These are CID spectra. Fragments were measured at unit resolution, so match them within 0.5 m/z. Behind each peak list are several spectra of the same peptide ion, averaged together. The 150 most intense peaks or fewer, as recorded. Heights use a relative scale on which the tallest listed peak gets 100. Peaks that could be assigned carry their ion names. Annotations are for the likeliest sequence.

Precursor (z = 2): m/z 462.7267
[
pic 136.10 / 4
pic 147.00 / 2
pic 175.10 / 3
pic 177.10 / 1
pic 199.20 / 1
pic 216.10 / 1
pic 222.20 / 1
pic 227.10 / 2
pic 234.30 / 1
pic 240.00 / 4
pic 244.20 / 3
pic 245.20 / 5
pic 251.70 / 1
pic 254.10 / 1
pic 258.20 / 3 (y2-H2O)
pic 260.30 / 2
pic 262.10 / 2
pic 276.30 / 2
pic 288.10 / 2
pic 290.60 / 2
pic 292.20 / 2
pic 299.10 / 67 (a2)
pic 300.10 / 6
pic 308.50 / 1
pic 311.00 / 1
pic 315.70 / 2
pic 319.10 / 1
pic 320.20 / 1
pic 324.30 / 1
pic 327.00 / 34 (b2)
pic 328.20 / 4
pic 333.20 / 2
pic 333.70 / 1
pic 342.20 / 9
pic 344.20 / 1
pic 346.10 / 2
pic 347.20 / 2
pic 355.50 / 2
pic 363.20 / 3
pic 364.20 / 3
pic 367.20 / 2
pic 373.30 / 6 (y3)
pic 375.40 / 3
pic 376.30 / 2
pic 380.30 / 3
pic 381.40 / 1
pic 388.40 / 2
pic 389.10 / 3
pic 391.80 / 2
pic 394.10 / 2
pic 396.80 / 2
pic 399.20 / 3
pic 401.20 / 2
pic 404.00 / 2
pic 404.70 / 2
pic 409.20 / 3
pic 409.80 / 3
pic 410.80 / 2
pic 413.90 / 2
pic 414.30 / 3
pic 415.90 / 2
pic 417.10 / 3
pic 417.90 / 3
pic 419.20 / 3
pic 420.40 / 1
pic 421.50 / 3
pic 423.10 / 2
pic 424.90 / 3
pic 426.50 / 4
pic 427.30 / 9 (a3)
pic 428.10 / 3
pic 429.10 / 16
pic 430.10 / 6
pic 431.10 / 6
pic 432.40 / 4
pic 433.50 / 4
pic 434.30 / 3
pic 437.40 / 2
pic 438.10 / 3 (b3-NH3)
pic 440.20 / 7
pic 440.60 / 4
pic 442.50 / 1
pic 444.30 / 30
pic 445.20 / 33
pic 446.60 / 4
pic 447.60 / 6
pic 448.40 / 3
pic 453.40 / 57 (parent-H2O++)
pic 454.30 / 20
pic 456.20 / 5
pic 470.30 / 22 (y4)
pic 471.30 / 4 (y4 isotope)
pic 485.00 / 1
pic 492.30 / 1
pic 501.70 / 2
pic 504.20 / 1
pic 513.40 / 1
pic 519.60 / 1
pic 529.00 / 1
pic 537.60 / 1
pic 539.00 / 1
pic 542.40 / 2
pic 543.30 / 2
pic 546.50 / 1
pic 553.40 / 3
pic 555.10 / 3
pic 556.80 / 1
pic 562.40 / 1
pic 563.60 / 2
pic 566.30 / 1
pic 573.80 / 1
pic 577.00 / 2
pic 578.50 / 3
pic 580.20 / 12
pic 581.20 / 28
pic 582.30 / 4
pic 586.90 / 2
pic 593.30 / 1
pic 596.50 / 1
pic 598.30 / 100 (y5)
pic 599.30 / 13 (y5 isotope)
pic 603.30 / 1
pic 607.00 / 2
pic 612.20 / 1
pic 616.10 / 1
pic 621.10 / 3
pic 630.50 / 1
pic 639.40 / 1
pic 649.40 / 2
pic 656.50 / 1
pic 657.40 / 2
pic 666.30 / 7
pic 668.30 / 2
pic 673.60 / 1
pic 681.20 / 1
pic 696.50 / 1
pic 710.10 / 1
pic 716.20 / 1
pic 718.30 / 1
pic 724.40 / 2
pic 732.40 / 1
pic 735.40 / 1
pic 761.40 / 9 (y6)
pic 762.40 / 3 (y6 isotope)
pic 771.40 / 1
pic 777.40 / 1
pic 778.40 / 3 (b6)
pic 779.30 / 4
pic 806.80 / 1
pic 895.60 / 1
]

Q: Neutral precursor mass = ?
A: 923.439 Da [(m/z − 1.00728) × 2].

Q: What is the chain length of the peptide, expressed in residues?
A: 7 amino acid residues.

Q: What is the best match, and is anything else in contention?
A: YYQPPEK (firm, 99%)

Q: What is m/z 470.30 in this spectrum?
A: The m/z 470.30 peak is y4, meaning the last 4 residues (PPEK), charge 1+.